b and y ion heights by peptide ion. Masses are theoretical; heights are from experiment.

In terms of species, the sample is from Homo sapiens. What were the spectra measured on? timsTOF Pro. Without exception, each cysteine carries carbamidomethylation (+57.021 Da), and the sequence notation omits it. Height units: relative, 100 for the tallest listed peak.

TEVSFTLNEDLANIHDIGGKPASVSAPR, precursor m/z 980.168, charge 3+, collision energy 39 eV
231.098 (rel. 100) [b2] 330.166 (rel. 36) [b3] 417.198 (rel. 11) [b4] 564.266 (rel. 36) [b5] 570.330 (rel. 50) [y12^2+] 665.314 (rel. 25) [b6]
687.378 (rel. 18) [y7] 696.373 (rel. 42) [y14^2+] 784.431 (rel. 48) [y8] 809.937 (rel. 32) [y16^2+] 845.455 (rel. 36) [y17^2+] 892.441 (rel. 41) [b8]
901.997 (rel. 21) [y18^2+] 959.511 (rel. 43) [y19^2+] 1024.032 (rel. 10) [y20^2+] 1026.569 (rel. 25) [y11] 1078.037 (rel. 18) [b20^2+] 1081.053 (rel. 28) [y21^2+]
1137.595 (rel. 31) [y22^2+] 1188.119 (rel. 62) [y23^2+] 1261.654 (rel. 22) [y24^2+] 1305.170 (rel. 9) [y25^2+] 1354.704 (rel. 19) [y26^2+]

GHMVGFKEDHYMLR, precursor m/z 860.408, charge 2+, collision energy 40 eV
326.128 (rel. 68) [b3] 582.307 (rel. 66) [y4] 629.286 (rel. 100) [b6] 719.366 (rel. 27) [y5] 963.435 (rel. 30) [y7] 1001.451 (rel. 22) [b9]
1091.530 (rel. 14) [y8] 1295.620 (rel. 28) [y10]

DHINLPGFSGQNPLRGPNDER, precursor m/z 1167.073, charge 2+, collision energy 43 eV
304.162 (rel. 55) [y2] 366.177 (rel. 15) [b3] 480.220 (rel. 28) [b4] 593.304 (rel. 6) [b5] 747.378 (rel. 22) [b7] 1166.559 (rel. 25) [b11]
1167.587 (rel. 100) [y10]

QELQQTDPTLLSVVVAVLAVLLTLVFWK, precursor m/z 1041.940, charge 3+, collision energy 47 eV
333.192 (rel. 64) [y2] 371.193 (rel. 60) [b3] 480.261 (rel. 100) [y3] 579.329 (rel. 62) [y4] 627.310 (rel. 60) [b5] 692.413 (rel. 60) [y5]
728.357 (rel. 43) [b6] 793.461 (rel. 52) [y6] 843.384 (rel. 41) [b7] 906.545 (rel. 66) [y7] 1019.629 (rel. 90) [y8] 1118.697 (rel. 27) [y9]
1154.569 (rel. 30) [b10] 1189.734 (rel. 55) [y10] 1267.653 (rel. 24) [b11] 1354.685 (rel. 25) [b12] 1401.887 (rel. 31) [y12] 1472.924 (rel. 11) [y13]

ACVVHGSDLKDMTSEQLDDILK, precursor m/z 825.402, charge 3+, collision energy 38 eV
232.075 (rel. 23) [b2] 260.197 (rel. 54) [y2] 331.143 (rel. 44) [b3] 373.281 (rel. 48) [y3] 430.212 (rel. 23) [b4] 488.308 (rel. 38) [y4]
530.780 (rel. 20) [y9^2+] 567.271 (rel. 78) [b5] 581.304 (rel. 22) [y10^2+] 591.782 (rel. 100) [b11^2+] 603.335 (rel. 19) [y5] 624.292 (rel. 89) [b6]
646.824 (rel. 52) [y11^2+] 657.302 (rel. 77) [b12^2+] 704.337 (rel. 88) [y12^2+] 707.826 (rel. 59) [b13^2+] 711.324 (rel. 33) [b7] 716.419 (rel. 26) [y6]
751.342 (rel. 43) [b14^2+] 768.385 (rel. 20) [y13^2+] 815.864 (rel. 43) [b15^2+] 824.927 (rel. 43) [y14^2+] 826.351 (rel. 92) [b8] 844.477 (rel. 36) [y7]
879.893 (rel. 38) [b16^2+] 925.956 (rel. 28) [y16^2+] 936.435 (rel. 20) [b17^2+] 939.435 (rel. 48) [b9] 954.467 (rel. 28) [y17^2+] 973.520 (rel. 50) [y8]
993.948 (rel. 47) [b18^2+] 1022.996 (rel. 20) [y18^2+] 1051.462 (rel. 64) [b19^2+] 1060.552 (rel. 64) [y9] 1067.530 (rel. 23) [b10] 1072.531 (rel. 87) [y19^2+]
1108.004 (rel. 11) [b20^2+] 1122.065 (rel. 37) [y20^2+] 1161.600 (rel. 20) [y10] 1164.546 (rel. 29) [b21^2+] 1407.667 (rel. 77) [y12]